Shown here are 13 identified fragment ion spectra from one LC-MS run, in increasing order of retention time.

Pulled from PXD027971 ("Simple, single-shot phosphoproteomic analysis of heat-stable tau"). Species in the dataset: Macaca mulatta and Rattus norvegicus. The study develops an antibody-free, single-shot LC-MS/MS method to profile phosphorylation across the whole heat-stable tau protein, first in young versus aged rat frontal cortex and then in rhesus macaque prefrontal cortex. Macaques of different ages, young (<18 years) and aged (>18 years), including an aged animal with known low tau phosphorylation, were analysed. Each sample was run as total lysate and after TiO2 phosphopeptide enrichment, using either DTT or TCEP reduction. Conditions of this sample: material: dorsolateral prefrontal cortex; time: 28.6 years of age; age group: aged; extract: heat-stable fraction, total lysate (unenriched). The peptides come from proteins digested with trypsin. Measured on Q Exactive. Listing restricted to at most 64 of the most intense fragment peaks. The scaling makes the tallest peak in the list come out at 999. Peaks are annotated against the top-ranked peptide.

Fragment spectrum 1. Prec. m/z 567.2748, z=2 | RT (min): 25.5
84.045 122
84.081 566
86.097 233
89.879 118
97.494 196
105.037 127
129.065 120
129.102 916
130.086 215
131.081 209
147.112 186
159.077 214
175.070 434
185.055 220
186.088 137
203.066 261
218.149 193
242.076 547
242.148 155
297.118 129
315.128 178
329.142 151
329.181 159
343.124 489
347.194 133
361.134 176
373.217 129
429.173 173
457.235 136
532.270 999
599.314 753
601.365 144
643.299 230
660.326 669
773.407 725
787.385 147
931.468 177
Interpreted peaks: 532.270 [y(5)], 129.102 [y(1)-H2O], 773.407 [y(7)], 660.326 [y(6)], 84.081 [imm K-NH3], 242.076 [b(3)-H2O], 343.124 [b(4)-H2O], 175.070 [a(2)], 203.066 [b(2)], 86.097 [imm L/I], 643.299 [y(6)-NH3], 185.055 [b(2)-H2O], 130.086 [y(1)-NH3], 159.077 [internal-GT], 131.081 [internal-GT-CO], 218.149 [y(2)], 147.112 [y(1)], 315.128 [internal-GQE], 931.468 [y(9)], 361.134 [b(4)], 329.181 [y(3)-H2O], 242.148 [internal-LQ], 329.142 [internal-QEA], 186.088 [internal-QG], 457.235 [y(4)-H2O], 347.194 [y(3)], 297.118 [internal-GQE-H2O], 84.045 [imm E-H2O]
Leading candidate: DSGTLQGQEAK
Confidence in the match: 99%
Runners-up: none found

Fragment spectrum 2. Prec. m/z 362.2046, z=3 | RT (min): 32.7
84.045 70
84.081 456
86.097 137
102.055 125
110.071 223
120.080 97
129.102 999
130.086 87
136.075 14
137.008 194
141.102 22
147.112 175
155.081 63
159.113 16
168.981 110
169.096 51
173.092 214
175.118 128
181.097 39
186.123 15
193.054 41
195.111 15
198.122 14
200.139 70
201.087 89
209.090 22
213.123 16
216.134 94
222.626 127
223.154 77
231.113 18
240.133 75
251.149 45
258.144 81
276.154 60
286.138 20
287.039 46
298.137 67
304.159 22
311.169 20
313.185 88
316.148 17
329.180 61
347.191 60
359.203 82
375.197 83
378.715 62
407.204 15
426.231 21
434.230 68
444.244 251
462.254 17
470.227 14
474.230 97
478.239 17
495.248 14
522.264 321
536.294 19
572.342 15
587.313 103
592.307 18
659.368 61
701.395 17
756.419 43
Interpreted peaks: 129.102 [y(1)-H2O], 84.081 [imm K-NH3], 444.244 [y(4)], 147.112 [y(1)], 222.626 [y(4)++], 102.055 [imm E], 313.185 [internal-PSK], 130.086 [y(1)-NH3], 258.144 [y(2)-H2O], 84.045 [imm E-H2O], 200.139 [b(2)], 434.230 [y(8)-H2O++], 298.137 [internal-PAE], 378.715 [y(7)++], 659.368 [y(6)], 329.180 [b(3)], 276.154 [y(2)], 347.191 [y(3)], 756.419 [y(7)], 426.231 [b(4)], 311.169 [b(3)-H2O], 572.342 [y(5)]
Leading candidate: AKEPSKPAEK
Confidence in the match: 99%
Runners-up: none found

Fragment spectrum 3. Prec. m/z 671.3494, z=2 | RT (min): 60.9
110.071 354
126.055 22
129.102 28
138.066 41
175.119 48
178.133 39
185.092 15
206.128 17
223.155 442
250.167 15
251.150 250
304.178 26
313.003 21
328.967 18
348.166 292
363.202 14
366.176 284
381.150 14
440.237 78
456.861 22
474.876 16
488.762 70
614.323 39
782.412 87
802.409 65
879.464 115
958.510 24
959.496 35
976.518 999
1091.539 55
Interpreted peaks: 976.518 [y(9)], 223.155 [a(2)], 110.071 [imm H], 348.166 [b(3)-H2O], 366.176 [b(3)], 251.150 [b(2)], 879.464 [y(8)], 782.412 [y(7)], 440.237 [y(8)++], 488.762 [y(9)++], 1091.539 [y(10)], 175.119 [y(1)], 614.323 [y(5)], 959.496 [y(9)-NH3], 958.510 [y(9)-H2O], 363.202 [internal-PPPA]
Leading candidate: HIDPPPAPVQDR
Confidence in the match: 99%
Runners-up: none found

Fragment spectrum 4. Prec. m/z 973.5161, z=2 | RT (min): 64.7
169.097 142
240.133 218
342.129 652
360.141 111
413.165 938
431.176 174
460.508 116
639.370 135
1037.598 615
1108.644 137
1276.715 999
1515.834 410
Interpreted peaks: 1276.715 [y(13)], 413.165 [b(4)-H2O], 342.129 [b(3)-H2O], 1037.598 [y(10)], 1515.834 [y(16)], 240.133 [internal-APA], 431.176 [b(4)], 169.097 [internal-AP], 1108.644 [y(11)], 360.141 [b(3)]
Leading candidate: [Acetyl]-SETAPAAPAAPAPAEKTPVK
Confidence in the match: 90%
Runners-up: none found

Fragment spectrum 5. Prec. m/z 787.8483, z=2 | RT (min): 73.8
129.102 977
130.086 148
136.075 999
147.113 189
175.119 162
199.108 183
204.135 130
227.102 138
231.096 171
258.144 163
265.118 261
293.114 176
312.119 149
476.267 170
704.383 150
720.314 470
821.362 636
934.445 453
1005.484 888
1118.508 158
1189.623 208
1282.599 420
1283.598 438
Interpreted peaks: 136.075 [imm Y], 1005.484 [y(9)], 821.362 [y(7)], 720.314 [y(6)], 934.445 [y(8)], 1283.598 [y(12) 13C], 1282.599 [y(12)], 265.118 [a(2)], 293.114 [b(2)], 175.119 [y(1)]
Leading candidate: YEGGYALTSEEAER
Confidence in the match: 90%
Runners-up: none found

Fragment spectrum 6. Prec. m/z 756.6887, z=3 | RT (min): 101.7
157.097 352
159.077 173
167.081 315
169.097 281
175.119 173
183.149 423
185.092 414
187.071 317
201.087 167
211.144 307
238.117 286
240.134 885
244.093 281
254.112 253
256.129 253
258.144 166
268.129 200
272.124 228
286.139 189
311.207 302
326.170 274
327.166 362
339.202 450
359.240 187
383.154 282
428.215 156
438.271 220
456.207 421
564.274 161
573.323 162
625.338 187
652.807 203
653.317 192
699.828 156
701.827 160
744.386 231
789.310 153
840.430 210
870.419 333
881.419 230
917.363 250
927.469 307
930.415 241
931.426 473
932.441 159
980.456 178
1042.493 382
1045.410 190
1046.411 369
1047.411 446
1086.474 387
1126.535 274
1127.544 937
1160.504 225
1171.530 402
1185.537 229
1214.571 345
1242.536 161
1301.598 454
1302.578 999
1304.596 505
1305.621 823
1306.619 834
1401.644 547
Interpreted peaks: 1302.578 [y(11)], 240.134 [internal-PAA], 1401.644 [y(12)], 339.202 [internal-PAAV], 1171.530 [y(10)], 1042.493 [y(9)], 870.419 [y(16)++], 187.071 [b(2)], 927.469 [y(8)], 383.154 [b(4)-H2O], 272.124 [internal-GVD], 438.271 [internal-PAAVV], 840.430 [y(7)], 268.129 [b(3)-H2O], 286.139 [b(3)], 625.338 [y(5)], 359.240 [y(3)], 159.077 [a(2)], 175.119 [y(1)], 258.144 [a(3)]
Leading candidate: EGVDQPAAVVMEDSSQHEALR
Confidence in the match: 99%
Runners-up: none found

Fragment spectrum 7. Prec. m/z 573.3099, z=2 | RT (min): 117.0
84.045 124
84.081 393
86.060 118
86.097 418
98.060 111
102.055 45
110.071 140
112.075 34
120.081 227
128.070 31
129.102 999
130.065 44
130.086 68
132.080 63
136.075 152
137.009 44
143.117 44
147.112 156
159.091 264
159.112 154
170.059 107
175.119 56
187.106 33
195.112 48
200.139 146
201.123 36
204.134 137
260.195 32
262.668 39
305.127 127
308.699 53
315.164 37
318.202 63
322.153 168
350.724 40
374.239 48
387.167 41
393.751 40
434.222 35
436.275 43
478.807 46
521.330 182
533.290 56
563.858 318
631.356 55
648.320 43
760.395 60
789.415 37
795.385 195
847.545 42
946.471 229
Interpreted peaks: 129.102 [y(1)-H2O], 86.097 [imm L/I], 84.081 [imm K-NH3], 159.091 [imm W], 946.471 [y(7)], 147.112 [y(1)], 200.139 [b(2)], 84.045 [imm E-H2O], 130.086 [y(1)-NH3], 760.395 [y(6)], 631.356 [y(5)], 374.239 [y(3)], 102.055 [imm E], 387.167 [internal-WEA], 260.195 [y(2)]
Leading candidate: AKWEAWNLK
Confidence in the match: 99%
Runners-up: none found
Probable second peptide in the scan: WYFDVTEGK (2+, m/z 572.77): 204.134 [y(2)], 434.222 [y(4)], 533.290 [y(5)], 648.320 [y(6)], 795.385 [y(7)]

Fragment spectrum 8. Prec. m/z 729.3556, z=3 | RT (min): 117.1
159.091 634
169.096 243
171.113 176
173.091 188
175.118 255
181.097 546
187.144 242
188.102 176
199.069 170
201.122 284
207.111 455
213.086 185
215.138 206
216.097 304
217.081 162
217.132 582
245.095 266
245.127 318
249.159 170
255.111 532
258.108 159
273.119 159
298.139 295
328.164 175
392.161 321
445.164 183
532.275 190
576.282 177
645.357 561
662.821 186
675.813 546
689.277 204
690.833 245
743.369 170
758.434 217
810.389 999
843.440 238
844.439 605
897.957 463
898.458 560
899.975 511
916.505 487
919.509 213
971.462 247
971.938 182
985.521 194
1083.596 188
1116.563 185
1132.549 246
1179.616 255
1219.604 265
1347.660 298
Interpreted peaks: 645.357 [y(6)], 898.458 [y(18)++ 13C], 181.097 [b(2)-CH4SO], 916.505 [y(9)], 897.957 [y(18)++], 392.161 [b(3)], 216.097 [internal-GAS], 1347.660 [y(14)], 201.122 [y(2)-NH3], 245.095 [b(2)], 1219.604 [y(12)], 758.434 [y(7)], 532.275 [y(5)], 576.282 [internal-PVNHGA], 328.164 [b(3)-CH4SO], 258.108 [internal-DAA]
Leading candidate: M[Oxidation]PFPVNHGASSEGTLLQDAAK
Confidence in the match: 90%
Runners-up: none found

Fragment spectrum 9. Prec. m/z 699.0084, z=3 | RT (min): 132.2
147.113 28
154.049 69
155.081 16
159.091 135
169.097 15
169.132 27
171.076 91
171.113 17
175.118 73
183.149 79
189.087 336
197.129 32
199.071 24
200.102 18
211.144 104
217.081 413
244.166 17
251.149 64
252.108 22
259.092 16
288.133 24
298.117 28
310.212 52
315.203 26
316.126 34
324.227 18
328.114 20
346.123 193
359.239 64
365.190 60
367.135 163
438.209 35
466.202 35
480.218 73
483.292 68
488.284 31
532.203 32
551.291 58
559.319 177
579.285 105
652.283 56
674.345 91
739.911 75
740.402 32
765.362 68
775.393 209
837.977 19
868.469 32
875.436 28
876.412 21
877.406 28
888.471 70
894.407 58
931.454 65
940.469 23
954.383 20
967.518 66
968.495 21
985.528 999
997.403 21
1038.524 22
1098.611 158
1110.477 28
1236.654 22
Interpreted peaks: 985.528 [y(9)], 217.081 [b(2)], 189.087 [a(2)], 775.393 [y(7)], 346.123 [b(3)], 559.319 [y(5)], 367.135 [internal-DNH], 1098.611 [y(10)], 159.091 [imm W], 211.144 [internal-LP], 674.345 [y(6)], 183.149 [internal-LP-CO], 175.118 [y(1)], 480.218 [internal-DNHL], 888.471 [y(8)], 967.518 [y(9)-H2O], 931.454 [y(16)-NH3++], 359.239 [y(3)], 251.149 [internal-HL], 365.190 [internal-NHL], 466.202 [internal-VDNH], 316.126 [internal-EW], 532.203 [b(4)], 488.284 [y(4)], 1110.477 [b(9)], 298.117 [internal-EW-H2O], 199.071 [b(2)-H2O], 288.133 [internal-EW-CO], 252.108 [internal-NH], 997.403 [b(8)], 968.495 [y(9)-NH3], 328.114 [b(3)-H2O], 324.227 [internal-LPL], 259.092 [internal-EE]
Leading candidate: SEEWVDNHLPLTDAELAR
Confidence in the match: 99%
Runners-up: none found

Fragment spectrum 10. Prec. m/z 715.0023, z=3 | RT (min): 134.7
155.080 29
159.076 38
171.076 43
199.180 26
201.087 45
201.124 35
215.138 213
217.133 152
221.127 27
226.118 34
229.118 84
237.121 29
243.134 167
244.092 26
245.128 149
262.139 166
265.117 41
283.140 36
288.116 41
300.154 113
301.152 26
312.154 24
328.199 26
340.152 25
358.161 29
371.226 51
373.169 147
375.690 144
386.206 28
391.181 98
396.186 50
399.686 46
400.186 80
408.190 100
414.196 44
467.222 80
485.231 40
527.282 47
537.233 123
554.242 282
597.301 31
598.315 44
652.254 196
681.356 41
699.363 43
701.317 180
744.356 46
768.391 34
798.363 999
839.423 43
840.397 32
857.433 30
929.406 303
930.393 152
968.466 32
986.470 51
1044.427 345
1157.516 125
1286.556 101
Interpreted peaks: 798.363 [y(6)], 1044.427 [y(8)], 929.406 [y(7)], 554.242 [y(4)], 215.138 [a(2)], 652.254 [internal-PFYED], 701.317 [y(5)], 243.134 [b(2)], 262.139 [y(2)], 217.133 [internal-PF-CO], 245.128 [internal-PF], 373.169 [y(3)-H2O], 1157.516 [y(9)], 537.233 [internal-PFYE], 300.154 [b(3)], 1286.556 [y(10)], 408.190 [internal-PFY], 391.181 [y(3)], 229.118 [internal-LD], 986.470 [b(11)], 527.282 [b(6)], 399.686 [y(6)++], 201.087 [internal-AE], 598.315 [b(7)], 839.423 [b(10)-H2O], 699.363 [b(8)], 288.116 [internal-SAE], 681.356 [b(8)-H2O], 159.076 [internal-SA], 201.124 [internal-LD-CO], 768.391 [b(9)-H2O], 968.466 [b(11)-H2O], 857.433 [b(10)], 358.161 [internal-ELD], 301.152 [internal-GAAT], 340.152 [internal-ELD-H2O]
Leading candidate: IEGVGAATSAELDMPFYEDK
Confidence in the match: 99%
Runners-up: none found

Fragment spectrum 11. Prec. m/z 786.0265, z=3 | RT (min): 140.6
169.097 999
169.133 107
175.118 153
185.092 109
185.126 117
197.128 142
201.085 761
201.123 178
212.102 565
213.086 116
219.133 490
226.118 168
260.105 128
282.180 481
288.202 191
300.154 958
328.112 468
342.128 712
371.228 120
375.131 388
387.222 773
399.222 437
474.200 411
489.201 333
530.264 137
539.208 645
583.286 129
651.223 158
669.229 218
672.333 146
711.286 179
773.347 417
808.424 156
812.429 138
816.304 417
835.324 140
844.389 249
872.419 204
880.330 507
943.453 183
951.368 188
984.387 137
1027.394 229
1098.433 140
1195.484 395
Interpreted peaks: 300.154 [b(3)], 387.222 [y(4)], 201.085 [b(2)], 342.128 [internal-DPE], 539.208 [internal-PNPDD], 219.133 [y(2)], 282.180 [internal-PAL], 328.112 [internal-PDD], 399.222 [b(4)], 773.347 [b(7)], 474.200 [internal-VMQD], 375.131 [internal-MQD], 669.229 [internal-PDDPED], 872.419 [b(8)], 943.453 [b(9)], 201.123 [y(2)-H2O], 530.264 [b(5)], 371.228 [a(4)]
Leading candidate: AEVVMQDVAPNPDDPEDFPALS
Confidence in the match: 90%
Runners-up: none found

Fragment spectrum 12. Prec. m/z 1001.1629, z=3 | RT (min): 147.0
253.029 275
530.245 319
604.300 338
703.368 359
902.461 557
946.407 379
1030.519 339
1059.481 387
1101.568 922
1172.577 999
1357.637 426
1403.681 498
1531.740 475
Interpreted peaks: 1172.577 [b(10)], 1101.568 [y(10)], 902.461 [y(8)], 1403.681 [y(14)], 1531.740 [y(15)], 1357.637 [b(12)], 1059.481 [b(9)], 946.407 [b(8)], 703.368 [y(6)], 1030.519 [y(9)], 604.300 [y(5)], 530.245 [b(9)++]
Leading candidate: HHQEEVGELLGQIQGSSAAQAQVQAETR
Confidence in the match: 90%
Runners-up: none found

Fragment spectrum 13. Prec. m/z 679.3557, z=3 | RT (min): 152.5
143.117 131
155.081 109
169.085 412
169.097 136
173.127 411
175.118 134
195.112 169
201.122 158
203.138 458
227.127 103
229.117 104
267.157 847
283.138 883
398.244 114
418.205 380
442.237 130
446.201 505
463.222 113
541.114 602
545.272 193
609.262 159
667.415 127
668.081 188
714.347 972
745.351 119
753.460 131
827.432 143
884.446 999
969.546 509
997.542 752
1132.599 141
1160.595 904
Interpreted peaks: 884.446 [b(9)], 714.347 [b(7)], 1160.595 [b(11)], 283.138 [internal-PAN], 997.542 [b(10)], 969.546 [a(10)], 446.201 [internal-YPAN], 203.138 [y(2)], 827.432 [b(8)], 1132.599 [a(11)], 442.237 [b(4)]
Leading candidate: GRLDSGQLGLYPANYVEAI
Confidence in the match: 90%
Runners-up: none found